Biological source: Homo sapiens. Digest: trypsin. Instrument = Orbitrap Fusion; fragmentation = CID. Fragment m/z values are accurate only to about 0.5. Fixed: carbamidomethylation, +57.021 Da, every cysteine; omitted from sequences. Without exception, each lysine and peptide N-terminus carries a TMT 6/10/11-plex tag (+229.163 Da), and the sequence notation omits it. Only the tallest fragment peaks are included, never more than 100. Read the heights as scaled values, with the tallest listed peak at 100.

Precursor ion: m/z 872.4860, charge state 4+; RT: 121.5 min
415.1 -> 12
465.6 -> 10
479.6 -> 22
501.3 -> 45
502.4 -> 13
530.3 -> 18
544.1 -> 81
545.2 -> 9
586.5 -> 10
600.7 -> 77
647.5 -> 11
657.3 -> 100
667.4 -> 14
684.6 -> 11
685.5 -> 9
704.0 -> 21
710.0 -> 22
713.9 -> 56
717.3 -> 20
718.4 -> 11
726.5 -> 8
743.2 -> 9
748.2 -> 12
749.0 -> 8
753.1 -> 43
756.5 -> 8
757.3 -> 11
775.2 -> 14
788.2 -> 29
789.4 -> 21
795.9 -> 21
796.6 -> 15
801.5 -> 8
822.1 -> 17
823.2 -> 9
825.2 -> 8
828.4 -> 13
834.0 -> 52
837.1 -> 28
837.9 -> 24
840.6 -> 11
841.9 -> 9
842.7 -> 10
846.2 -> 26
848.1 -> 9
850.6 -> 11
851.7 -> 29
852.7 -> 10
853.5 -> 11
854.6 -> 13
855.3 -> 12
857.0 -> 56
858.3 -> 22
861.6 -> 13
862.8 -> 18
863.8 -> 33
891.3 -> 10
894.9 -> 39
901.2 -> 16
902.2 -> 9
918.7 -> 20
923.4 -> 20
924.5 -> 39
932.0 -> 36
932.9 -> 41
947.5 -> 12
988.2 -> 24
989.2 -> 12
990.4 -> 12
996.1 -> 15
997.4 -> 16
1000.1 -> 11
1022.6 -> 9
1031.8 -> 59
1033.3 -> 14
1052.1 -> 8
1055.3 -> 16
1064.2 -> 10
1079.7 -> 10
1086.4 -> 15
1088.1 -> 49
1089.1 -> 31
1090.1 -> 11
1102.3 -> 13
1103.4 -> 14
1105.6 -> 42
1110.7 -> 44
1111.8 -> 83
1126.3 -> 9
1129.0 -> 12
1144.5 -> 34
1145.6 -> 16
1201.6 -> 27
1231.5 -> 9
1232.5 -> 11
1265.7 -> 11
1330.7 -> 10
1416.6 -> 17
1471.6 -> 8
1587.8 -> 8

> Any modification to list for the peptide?
No reportable modification.

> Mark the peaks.
501.3: y4
717.3: y6 +SE
788.2: y7 +A
1231.5: y11
988.2: y15(2+)
1031.8: y16(2+) +S
1088.1: y17(2+) +L
1144.5: y18(2+) +L
1265.7: y20(2+) +EI
828.4: b3 +KLQ
415.1: b3(2+)
544.1: b5(2+) +EE
600.7: b6(2+) +I
657.3: b7(2+) +L
713.9: b8(2+) +L
1064.2: b12(2+)
1129.0: b13(2+) +E
753.1: b13(3+)
834.0: b15(3+) +EN
924.5: b18(3+) +SLA
502.4: y4+i
718.4: y6+i

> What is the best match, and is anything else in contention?
KLQEEILLSEKQEENSLASEPQTR
Estimated confidence: 0.99

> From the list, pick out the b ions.
b3, b5, b6, b7, b8, b12, b13, b15 and b18.

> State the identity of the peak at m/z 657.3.
Ion b7(2+) is the peak at m/z 657.3: the first 7 residues (KLQEEIL), charge 2+.

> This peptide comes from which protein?
Chromatin remodeling regulator CECR2 (CECR2, Q9BXF3), residues 209 to 232.